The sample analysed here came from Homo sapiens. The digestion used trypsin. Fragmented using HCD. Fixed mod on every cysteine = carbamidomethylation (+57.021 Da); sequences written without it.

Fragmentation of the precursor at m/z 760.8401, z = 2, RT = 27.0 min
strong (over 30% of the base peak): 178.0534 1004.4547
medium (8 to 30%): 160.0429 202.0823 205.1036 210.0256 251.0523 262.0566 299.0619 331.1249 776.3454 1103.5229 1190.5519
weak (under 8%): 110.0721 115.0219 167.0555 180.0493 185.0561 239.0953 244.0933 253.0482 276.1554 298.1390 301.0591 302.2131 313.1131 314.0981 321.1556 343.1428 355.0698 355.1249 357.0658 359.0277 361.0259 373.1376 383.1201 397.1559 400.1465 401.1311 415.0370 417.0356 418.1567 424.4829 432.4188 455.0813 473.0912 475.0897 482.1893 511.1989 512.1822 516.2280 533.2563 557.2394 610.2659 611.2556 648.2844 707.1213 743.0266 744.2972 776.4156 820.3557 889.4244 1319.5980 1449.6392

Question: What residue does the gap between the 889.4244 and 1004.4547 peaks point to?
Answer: The distance between the peaks is 115.0303, which fits the residue mass of aspartate (D), 115.0269.

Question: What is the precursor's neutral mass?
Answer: Taking the proton mass 1.00728 off the m/z and then multiplying by 2 gives 1519.666 Da.

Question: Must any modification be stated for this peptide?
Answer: No modification to report.

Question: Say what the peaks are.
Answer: 276.16 (y(2) +EK), 533.26 (y(4) +QE), 648.28 (y(5) +D), 776.35 (y(6) +Q), 889.42 (y(7) +I), 1004.45 (y(8) +D), 1103.52 (y(9) +V), 1190.55 (y(10) +S), 1319.60 (y(11) +E), 202.08 (b(2) +SN), 331.12 (b(3) +E), 418.16 (b(4) +S), 516.23 (y(4)-NH3), 185.06 (b(2)-NH3), 313.11 (b(3)-H2O), 314.10 (b(3)-NH3), 400.15 (b(4)-H2O), 401.13 (b(4)-NH3), 355.12 (internal-DQE-H2O), 373.14 (internal-DQE)

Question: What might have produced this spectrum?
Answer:
#1 SNESVDIQDQEEK [99%]

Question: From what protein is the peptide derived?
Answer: Telomere-associated protein RIF1 (RIF1, Q5UIP0), residues 1576 to 1588.

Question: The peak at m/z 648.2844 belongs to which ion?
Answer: The signal at m/z 648.2844 corresponds to y(5), namely the last 5 residues (DQEEK), charge 1+.